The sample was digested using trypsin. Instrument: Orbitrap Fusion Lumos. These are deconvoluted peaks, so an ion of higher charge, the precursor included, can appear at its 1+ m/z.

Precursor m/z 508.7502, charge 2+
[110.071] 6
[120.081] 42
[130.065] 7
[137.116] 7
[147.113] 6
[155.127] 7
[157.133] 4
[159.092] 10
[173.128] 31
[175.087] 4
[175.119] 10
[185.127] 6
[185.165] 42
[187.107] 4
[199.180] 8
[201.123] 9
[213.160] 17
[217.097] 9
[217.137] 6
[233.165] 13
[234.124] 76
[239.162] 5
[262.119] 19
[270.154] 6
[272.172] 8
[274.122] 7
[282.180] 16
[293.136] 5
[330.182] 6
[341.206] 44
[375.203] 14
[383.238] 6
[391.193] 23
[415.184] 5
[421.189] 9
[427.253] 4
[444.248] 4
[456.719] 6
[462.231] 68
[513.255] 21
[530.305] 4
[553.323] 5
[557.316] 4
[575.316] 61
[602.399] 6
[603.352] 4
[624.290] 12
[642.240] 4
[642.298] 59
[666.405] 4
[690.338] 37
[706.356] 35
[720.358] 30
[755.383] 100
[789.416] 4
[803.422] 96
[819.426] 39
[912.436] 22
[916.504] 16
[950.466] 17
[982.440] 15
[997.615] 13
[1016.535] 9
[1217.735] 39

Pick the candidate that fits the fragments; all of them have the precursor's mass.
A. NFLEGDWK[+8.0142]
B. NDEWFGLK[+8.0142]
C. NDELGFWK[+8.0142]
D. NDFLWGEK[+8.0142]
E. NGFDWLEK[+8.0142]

A, i.e. NFLEGDWK[+8.0142].

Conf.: 0.99
Annotation:
755.383	y6
234.124	a2
642.298	y5
341.206	y2
120.081	imm(F)
513.255	y4
262.119	b2
375.203	b3
624.290	y5-H2O
159.092	imm(W)
137.116	y1-H2O
155.127	y1
415.184	internal-LEGD